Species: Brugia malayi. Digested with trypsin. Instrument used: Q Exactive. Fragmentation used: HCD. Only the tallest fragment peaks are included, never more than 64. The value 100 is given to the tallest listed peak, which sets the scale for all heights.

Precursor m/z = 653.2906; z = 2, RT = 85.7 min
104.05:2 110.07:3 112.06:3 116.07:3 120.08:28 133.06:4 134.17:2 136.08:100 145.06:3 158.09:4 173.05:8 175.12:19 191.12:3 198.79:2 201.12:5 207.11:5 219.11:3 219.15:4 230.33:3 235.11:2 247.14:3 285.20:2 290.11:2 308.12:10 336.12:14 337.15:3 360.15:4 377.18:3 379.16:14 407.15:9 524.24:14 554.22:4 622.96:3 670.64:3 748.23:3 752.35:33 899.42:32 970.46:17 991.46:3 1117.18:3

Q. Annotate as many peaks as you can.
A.
120.08 imm(F)
136.08 imm(Y)
145.06 a2
158.09 y1-NH3
173.05 b2
175.12 y1
191.12 internal AF-CO
207.11 internal YA-CO
219.11 internal AF
219.15 internal FV-CO
235.11 internal YA
247.14 internal FV
308.12 a3
336.12 b3
360.15 y3-NH3
377.18 y3
379.16 a4
407.15 b4
524.24 y4
554.22 b5
752.35 y6
899.42 y7
970.46 y8

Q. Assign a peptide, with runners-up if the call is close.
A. N[+0.9840]GYAFVEFSDR - almost certain, 98%

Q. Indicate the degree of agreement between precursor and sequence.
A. The error is -0.5 ppm relative to the theoretical m/z of 653.2909.

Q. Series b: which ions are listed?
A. b2, b3, b4 and b5.